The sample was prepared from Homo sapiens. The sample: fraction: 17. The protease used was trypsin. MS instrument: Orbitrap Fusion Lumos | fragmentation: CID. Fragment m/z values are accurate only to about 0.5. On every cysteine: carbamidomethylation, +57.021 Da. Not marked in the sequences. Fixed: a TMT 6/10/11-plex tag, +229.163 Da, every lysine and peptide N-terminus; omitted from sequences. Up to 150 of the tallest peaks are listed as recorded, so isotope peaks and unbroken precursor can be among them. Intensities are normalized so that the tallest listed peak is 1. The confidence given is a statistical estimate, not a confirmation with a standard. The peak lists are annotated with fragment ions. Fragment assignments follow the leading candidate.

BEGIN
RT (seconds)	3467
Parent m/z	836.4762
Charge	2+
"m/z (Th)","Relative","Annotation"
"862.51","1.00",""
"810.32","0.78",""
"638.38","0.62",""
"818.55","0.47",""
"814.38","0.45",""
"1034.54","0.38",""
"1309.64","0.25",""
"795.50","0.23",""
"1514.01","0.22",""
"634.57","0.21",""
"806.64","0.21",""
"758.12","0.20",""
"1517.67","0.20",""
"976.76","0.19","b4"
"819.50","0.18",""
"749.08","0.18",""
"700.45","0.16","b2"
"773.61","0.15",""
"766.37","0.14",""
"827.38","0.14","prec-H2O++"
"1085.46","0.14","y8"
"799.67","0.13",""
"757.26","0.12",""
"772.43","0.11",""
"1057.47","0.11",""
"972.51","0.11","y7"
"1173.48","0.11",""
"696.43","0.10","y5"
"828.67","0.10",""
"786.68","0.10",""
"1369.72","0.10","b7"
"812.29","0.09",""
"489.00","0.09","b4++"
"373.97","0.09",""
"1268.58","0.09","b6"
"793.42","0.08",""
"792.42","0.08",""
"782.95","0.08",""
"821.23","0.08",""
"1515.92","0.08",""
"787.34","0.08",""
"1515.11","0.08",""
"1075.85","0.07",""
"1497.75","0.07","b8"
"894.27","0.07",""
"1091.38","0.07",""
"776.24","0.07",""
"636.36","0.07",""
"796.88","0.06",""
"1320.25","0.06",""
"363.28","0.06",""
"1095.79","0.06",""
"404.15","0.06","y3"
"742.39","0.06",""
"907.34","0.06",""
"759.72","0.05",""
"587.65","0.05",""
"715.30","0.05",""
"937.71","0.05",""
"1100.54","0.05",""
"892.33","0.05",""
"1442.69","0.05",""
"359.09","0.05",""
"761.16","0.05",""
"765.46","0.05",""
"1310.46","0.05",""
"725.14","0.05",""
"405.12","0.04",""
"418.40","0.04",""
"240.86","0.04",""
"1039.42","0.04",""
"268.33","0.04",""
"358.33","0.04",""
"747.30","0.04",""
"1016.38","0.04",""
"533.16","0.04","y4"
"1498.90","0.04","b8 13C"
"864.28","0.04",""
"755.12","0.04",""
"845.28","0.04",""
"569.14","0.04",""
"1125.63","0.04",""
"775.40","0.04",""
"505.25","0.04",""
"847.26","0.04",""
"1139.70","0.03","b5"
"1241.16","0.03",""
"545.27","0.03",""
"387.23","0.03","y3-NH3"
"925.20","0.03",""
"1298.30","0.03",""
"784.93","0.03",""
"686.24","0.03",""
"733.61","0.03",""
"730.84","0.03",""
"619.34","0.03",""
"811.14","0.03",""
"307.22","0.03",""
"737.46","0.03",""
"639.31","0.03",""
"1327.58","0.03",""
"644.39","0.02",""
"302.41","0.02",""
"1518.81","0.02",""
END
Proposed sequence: KIFEYETQR
Est. probability: 0.90
Alternative assignments: none close
Calculated monoisotopic mass: 1670.9398 Da
Mass error: -1.1 ppm
Share of listed intensity explained: 12%
Cleavages seen: 7 of 8
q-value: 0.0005
Protein's organism: Homo sapiens
Observed mass: 1670.938 Da
Residues whose order the peaks leave open: F3-E4